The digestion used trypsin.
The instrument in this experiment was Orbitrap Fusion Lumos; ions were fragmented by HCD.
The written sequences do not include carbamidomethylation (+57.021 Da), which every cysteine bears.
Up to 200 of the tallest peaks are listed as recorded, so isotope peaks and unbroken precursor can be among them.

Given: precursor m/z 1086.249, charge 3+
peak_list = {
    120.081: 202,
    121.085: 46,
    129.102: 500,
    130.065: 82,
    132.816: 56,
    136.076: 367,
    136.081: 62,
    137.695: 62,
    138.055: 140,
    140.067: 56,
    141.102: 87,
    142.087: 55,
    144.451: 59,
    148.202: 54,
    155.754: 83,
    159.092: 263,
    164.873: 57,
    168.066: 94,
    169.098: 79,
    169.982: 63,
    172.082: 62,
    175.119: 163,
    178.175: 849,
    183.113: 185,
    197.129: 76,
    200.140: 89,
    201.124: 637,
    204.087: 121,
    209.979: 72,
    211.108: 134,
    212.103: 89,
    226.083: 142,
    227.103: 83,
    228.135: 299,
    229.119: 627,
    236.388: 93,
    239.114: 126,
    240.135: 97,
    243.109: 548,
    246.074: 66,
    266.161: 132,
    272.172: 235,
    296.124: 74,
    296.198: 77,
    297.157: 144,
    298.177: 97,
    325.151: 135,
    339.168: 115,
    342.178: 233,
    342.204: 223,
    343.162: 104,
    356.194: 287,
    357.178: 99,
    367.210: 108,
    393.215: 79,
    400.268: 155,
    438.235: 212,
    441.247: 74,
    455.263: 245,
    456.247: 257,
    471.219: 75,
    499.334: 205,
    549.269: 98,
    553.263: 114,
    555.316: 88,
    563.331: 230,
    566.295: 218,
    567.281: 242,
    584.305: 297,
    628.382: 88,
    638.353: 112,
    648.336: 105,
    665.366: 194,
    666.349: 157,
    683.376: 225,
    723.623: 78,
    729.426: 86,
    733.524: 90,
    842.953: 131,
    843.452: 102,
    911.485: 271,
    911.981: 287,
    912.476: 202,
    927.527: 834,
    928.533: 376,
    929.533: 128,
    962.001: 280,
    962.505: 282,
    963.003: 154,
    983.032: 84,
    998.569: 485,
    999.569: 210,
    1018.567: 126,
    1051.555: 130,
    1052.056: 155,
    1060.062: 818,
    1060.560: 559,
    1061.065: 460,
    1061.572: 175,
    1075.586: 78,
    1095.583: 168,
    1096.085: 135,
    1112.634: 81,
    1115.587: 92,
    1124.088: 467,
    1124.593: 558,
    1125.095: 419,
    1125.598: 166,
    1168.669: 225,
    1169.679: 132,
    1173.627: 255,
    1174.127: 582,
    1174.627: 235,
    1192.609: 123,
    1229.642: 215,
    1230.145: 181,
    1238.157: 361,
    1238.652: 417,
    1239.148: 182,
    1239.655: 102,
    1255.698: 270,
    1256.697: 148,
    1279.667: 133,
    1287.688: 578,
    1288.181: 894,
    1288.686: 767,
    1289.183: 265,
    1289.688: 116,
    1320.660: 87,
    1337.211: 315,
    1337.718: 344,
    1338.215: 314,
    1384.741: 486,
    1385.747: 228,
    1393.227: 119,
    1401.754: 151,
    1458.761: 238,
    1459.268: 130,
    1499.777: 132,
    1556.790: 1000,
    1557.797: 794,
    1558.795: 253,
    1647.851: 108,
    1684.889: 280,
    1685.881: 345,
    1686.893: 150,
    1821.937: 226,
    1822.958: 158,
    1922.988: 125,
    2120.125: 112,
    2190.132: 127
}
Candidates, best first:
1. EVINQVVEVGAPVTHKGDESGLAPTTEVKPR [99%]
Modified residues: none | Chemical formula: C141H234N40O48 | Theoretical neutral mass: 3255.7099 Da | Backbone bonds with an ion: 26 of 30 | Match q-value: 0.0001
Identified fragments: [(175.119, "y1"), (272.172, "y2"), (400.268, "y3"), (499.334, "y4"), (628.382, "y5"), (729.426, "y6"), (927.527, "y8"), (998.569, "y9"), (1168.669, "y11"), (1255.698, "y12"), (1384.741, "y13"), (1499.777, "y14"), (1556.790, "y15"), (1684.889, "y16"), (842.953, "y16^2+"), (1821.937, "y17"), (1922.988, "y18"), (962.001, "y18^2+"), (1060.062, "y20^2+"), (2190.132, "y21"), (1095.583, "y21^2+"), (1124.088, "y22^2+"), (1173.627, "y23^2+"), (1238.157, "y24^2+"), (1287.688, "y25^2+"), (1337.211, "y26^2+"), (229.119, "b2"), (342.204, "b3"), (456.247, "b4"), (584.305, "b5"), (683.376, "b6"), (911.485, "b8"), (455.263, "y8-H2O^2+"), (1051.555, "y20-NH3^2+"), (1115.587, "y22-NH3^2+"), (1229.642, "y24-NH3^2+"), (211.108, "b2-H2O"), (438.235, "b4-H2O"), (566.295, "b5-H2O"), (567.281, "b5-NH3"), (665.366, "b6-H2O"), (666.349, "b6-NH3"), (201.124, "a2"), (141.102, "internal AP-CO"), (169.098, "internal AP"), (197.129, "internal PV"), (200.140, "internal IN-CO"), (228.135, "internal IN"), (239.114, "internal TH"), (243.109, "internal NQ"), (266.161, "internal HK"), (298.177, "internal PVT"), (342.178, "internal NQV"), (356.194, "internal INQ"), (357.178, "internal EVGA"), (367.210, "internal THK"), (441.247, "internal NQVV"), (563.331, "internal PVTHK"), (843.452, "y16^2+ M+1"), (928.533, "y8 M+1"), (929.533, "y8 M+2"), (962.505, "y18^2+ M+1"), (963.003, "y18^2+ M+2"), (999.569, "y9 M+1"), (1052.056, "y20-NH3^2+ M+1"), (1060.560, "y20^2+ M+1"), (1061.065, "y20^2+ M+2"), (1061.572, "y20^2+ M+3"), (1096.085, "y21^2+ M+1"), (1124.593, "y22^2+ M+1"), (1125.095, "y22^2+ M+2"), (1125.598, "y22^2+ M+3"), (1169.679, "y11 M+1"), (1174.127, "y23^2+ M+1"), (1174.627, "y23^2+ M+2"), (1230.145, "y24-NH3^2+ M+1"), (1238.652, "y24^2+ M+1"), (1239.148, "y24^2+ M+2"), (1239.655, "y24^2+ M+3"), (1256.697, "y12 M+1"), (1288.181, "y25^2+ M+1"), (1288.686, "y25^2+ M+2"), (1289.183, "y25^2+ M+3"), (1337.718, "y26^2+ M+1"), (1338.215, "y26^2+ M+2"), (1385.747, "y13 M+1"), (1557.797, "y15 M+1"), (1558.795, "y15 M+2"), (1685.881, "y16 M+1"), (1686.893, "y16 M+2")]